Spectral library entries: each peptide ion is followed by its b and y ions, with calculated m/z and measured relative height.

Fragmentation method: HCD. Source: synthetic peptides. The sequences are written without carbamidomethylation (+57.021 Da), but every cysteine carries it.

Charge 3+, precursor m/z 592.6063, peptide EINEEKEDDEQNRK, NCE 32
147.113	50	y1+
243.134	110	b2+
273.161	50	y4++
303.214	50	y2+
337.683	280	y5++
395.196	200	y6++
417.257	100	y3+
452.710	80	y7++
494.217	60	b8++
517.231	110	y8++
545.315	190	y4+
581.278	350	y9++
645.800	350	y10++
674.358	200	y5+
710.321	190	y11++
767.342	999	y12++
789.385	140	y6+
823.884	60	y13++
904.412	100	y7+
1033.454	140	y8+
1161.549	40	y9+

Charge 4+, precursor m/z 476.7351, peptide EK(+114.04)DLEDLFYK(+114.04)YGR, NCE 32
175.119	120	y1+
232.140	300	y2+
319.174	110	y4++
372.188	170	b2+
395.204	999	y3+
400.706	350	y5++
474.240	260	y6++
487.215	150	b3+
530.782	30	y7++
588.296	10	y8++
600.299	80	b4+
637.342	769	y4+
729.341	30	b5+
800.405	809	y5+
844.368	140	b6+
947.473	330	y6+
957.452	40	b7+
1060.557	20	y7+

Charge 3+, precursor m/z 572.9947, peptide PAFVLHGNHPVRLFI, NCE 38
132.102	60	y1+
169.097	759	b2+
279.170	40	y2+
316.166	350	b3+
361.703	10	b7++
372.742	90	y6++
415.234	100	b4+
441.271	50	y7++
498.293	30	y8++
526.804	90	y9++
528.318	30	b5+
548.355	110	y4+
595.333	689	y10++
647.424	100	y5+
651.875	210	y11++
663.365	20	b12++
701.409	80	y12++
722.398	20	b7+
744.477	999	y6+
774.944	120	y13++
810.462	90	y14++
881.536	210	y7+
973.500	20	b9+
995.578	130	y8+
1052.600	549	y9+
1189.659	220	y10+
1302.743	90	y11+
1401.811	10	y12+

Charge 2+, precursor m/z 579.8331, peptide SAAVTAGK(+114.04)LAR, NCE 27
159.076	120	b2+
175.119	40	y1+
230.114	420	b3+
246.156	50	y2+
329.182	160	b4+
359.240	40	y3+
365.222	20	y6++
415.746	90	y7++
430.230	70	b5+
465.280	120	y8++
500.799	150	y9++
536.317	20	y10++
601.378	40	y4+
658.399	350	y5+
729.437	370	y6+
800.426	30	b8+
830.484	999	y7+
913.510	20	b9+
929.553	180	y8+
984.547	20	b10+
1000.590	90	y9+

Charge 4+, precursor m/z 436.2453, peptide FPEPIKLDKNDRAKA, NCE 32
218.150	30	y2+
223.148	20	y4++
245.128	60	b2+
289.187	10	y3+
337.683	20	y6++
344.193	40	y9+++
374.171	30	b3+
386.891	30	y10+++
401.730	140	y7++
424.586	10	y11+++
445.288	60	y4+
456.937	450	y12+++
459.244	110	y8++
499.951	20	y13+++
515.786	180	y9++
532.302	210	y14+++
560.315	40	y5+
579.833	390	y10++
584.308	20	b5+
636.375	150	y11++
674.358	140	y6+
684.902	999	y12++
749.423	100	y13++
802.453	100	y7+
917.480	110	y8+
1030.564	90	y9+
1158.659	50	y10+

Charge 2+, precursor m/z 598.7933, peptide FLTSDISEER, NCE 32
175.119	90	y1+
261.160	230	b2+
304.162	90	y2+
362.207	40	b3+
433.204	30	y3+
520.236	180	y4+
633.320	220	y5+
748.347	170	y6+
835.379	320	y7+
936.427	999	y8+
1049.511	70	y9+

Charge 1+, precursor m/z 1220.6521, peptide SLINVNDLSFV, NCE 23
314.207	20	b3+
428.250	110	b4+
527.319	370	b5+
641.362	170	b6+
694.341	340	y6+
756.389	589	b7+
793.409	140	y7+
869.473	999	b8+
907.452	300	y8+
956.505	809	b9+
1020.536	120	y9+
1103.573	559	b10+

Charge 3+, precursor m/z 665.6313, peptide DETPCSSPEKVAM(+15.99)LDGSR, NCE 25
245.077	250	b2+
319.172	43	y3+
346.124	130	b3+
434.199	22	y4+
547.283	22	y5+
609.811	98	y11++
653.327	87	y12++
694.319	33	y6+
696.843	141	y13++
765.356	54	y7+
776.858	98	y14++
825.385	999	y15++
864.424	22	y8+
875.909	163	y16++